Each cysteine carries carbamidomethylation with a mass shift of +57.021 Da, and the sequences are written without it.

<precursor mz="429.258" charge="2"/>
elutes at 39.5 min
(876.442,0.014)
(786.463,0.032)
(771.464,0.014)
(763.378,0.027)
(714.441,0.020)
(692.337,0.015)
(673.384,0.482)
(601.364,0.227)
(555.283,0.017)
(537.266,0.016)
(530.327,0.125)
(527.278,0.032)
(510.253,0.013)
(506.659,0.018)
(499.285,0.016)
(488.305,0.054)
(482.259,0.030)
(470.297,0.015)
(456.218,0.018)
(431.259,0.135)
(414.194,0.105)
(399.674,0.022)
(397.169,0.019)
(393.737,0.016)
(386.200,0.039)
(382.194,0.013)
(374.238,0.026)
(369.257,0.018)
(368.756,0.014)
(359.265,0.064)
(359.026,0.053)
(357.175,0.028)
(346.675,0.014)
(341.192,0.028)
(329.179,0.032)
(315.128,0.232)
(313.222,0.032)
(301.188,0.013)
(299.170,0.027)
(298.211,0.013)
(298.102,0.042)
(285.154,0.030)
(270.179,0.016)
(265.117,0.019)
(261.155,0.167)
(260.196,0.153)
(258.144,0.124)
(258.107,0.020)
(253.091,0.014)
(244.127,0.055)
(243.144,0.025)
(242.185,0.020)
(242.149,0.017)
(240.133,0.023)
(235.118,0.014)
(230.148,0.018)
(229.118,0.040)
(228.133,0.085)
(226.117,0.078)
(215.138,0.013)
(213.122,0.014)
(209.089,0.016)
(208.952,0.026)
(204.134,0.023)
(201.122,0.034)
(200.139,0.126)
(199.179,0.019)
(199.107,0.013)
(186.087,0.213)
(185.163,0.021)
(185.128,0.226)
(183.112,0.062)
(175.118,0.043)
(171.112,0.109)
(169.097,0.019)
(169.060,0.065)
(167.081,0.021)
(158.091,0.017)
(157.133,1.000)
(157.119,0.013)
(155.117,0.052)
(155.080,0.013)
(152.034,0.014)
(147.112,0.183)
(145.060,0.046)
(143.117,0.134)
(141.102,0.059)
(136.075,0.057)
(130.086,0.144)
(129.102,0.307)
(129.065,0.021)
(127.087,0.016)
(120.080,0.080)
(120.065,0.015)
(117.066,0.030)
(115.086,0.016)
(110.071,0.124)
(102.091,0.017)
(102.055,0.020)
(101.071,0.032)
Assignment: ALGQEVLK
Confidence: firm, 99%
Formula: C38H68N10O12 | Theoretical neutral mass: 856.5018 Da | Bond coverage: 7 of 7 | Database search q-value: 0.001 | Order not shown by the fragments: none
Peak identities:
147.112 y1+
260.196 y2+
359.265 y3+
488.305 y4+
673.384 y6+
786.463 y7+
393.737 y7++
185.128 b2+
242.149 b3+
129.102 y1-H2O+
130.086 y1-NH3+
242.185 y2-H2O+
470.297 y4-H2O+
157.133 a2+
299.170 int LGQ
315.128 int GQE
357.175 int QEV
414.194 int GQEV
101.071 immonium Q
102.055 immonium E

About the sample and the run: The enzyme used for digestion was trypsin. Instrument: Q Exactive, HCD.